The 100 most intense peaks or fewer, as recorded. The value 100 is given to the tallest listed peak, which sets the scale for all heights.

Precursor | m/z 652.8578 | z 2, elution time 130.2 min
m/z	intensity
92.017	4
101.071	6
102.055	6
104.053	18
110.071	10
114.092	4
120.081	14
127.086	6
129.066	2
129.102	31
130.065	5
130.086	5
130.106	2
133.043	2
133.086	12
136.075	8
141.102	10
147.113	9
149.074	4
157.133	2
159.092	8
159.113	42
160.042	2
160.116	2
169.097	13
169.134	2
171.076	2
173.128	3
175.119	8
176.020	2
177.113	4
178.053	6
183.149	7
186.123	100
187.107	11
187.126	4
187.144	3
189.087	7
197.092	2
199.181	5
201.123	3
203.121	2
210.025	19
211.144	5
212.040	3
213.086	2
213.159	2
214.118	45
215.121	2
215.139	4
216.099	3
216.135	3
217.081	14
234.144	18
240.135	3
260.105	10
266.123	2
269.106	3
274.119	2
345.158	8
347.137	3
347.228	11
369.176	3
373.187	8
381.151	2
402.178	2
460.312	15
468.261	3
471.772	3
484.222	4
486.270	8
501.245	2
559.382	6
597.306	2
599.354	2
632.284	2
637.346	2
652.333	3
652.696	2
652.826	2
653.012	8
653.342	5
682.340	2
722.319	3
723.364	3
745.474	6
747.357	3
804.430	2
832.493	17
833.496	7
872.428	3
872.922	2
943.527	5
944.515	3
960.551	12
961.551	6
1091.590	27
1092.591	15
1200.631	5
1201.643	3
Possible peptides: {"NVMQSWVLISK": "99%"}
Formula: C59H97N15O16S
Calculated monoisotopic mass: 1303.6958 Da
Share of listed intensity explained: 56%
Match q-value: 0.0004
Protein match: Sperm-associated antigen 5 (SPAG5, Q96R06)
Location: 502-512
Protein's organism: Homo sapiens
Precursor neutral mass: 1303.701 Da
Identified fragments:
m/z 186.123: a(2)
m/z 214.118: b(2)
m/z 129.102: y(1)-18
m/z 1091.590: y(9)
m/z 234.144: y(2)
m/z 104.053: immonium M
m/z 832.493: y(7)
m/z 460.312: y(4)
m/z 1092.591: y(9) iso1
m/z 960.551: y(8)
m/z 347.228: y(3)
m/z 260.105: internal-MQ
m/z 147.113: y(1)
m/z 159.092: immonium W
m/z 373.187: internal-SWV
m/z 345.158: b(3)
m/z 486.270: internal-SWVL
m/z 833.496: y(7) iso1
m/z 961.551: y(8) iso1
m/z 559.382: y(5)
m/z 101.071: immonium Q
m/z 943.527: y(8)-17
m/z 130.086: y(1)-17
m/z 187.126: a(2) iso1
m/z 471.772: y(8)-18^2
m/z 201.123: internal-IS
m/z 216.099: internal-QS
m/z 347.137: internal-MQS
m/z 216.135: y(2)-18
m/z 173.128: internal-IS-28
m/z 213.159: internal-VL
m/z 197.092: b(2)-17
m/z 215.121: b(2) iso1
m/z 402.178: internal-QSW
m/z 130.106: y(1)-18 iso1
m/z 501.245: internal-QSWV
m/z 274.119: internal-SW

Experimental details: Species in the dataset: Homo sapiens and Mus musculus. Peptides were generated by digestion with trypsin. The instrument used was Q Exactive.